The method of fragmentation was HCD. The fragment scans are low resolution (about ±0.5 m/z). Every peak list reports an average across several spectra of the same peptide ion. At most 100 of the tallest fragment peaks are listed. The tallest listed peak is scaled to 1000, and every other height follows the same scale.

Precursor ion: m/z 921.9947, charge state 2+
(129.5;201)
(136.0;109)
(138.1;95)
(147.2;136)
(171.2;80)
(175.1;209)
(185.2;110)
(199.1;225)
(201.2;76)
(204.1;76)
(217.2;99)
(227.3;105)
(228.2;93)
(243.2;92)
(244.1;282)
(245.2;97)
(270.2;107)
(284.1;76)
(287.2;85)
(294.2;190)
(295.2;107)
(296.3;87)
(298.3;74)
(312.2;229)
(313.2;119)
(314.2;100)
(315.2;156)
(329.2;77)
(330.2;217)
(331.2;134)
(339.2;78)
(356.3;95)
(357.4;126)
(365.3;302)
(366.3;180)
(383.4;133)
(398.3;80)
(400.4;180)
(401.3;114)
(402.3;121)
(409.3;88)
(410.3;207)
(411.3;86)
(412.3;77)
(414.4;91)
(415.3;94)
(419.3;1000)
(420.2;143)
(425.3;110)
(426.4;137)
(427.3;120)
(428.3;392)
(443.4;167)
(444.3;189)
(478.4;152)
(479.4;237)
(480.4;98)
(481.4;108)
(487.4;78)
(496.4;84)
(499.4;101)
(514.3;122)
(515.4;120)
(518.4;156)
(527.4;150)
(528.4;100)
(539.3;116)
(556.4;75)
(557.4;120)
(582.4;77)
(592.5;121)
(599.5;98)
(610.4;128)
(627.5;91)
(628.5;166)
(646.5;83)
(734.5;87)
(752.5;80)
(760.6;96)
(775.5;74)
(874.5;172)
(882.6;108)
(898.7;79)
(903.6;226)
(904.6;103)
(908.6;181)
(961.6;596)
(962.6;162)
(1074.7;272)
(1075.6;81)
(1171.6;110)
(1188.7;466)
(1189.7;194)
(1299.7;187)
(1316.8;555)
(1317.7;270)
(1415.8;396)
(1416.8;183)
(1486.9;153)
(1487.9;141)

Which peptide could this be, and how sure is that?
SGVLAVQNLSNNQVPFR (0.99)

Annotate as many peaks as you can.
y(1)+	175.1
y(3)+	419.3
y(4)+	518.4
y(5)+	646.5
y(6)+	760.6
y(7)+	874.5
y(8)+	961.6
y(8)++	481.4
y(9)+	1074.7
y(10)+	1188.7
y(11)+	1316.8
y(12)+	1415.8
y(13)+	1486.9
b(3)+	244.1
b(4)+	357.4
b(5)+	428.3
b(6)+	527.4
b(9)+	882.6
y(3)-NH3+	402.3
y(5)-H2O+	628.5
y(10)-NH3+	1171.6
y(11)-NH3+	1299.7
b(4)-H2O+	339.2
b(5)-H2O+	410.3
b(8)-NH3+	752.5
a(4)+	329.2
a(5)+	400.4
a(6)+	499.4
a(7)+	627.5
y(3)+ iso1	420.2
y(8)+ iso1	962.6
y(9)+ iso1	1075.6
y(10)+ iso1	1189.7
y(11)+ iso1	1317.7
y(12)+ iso1	1416.8
y(13)+ iso1	1487.9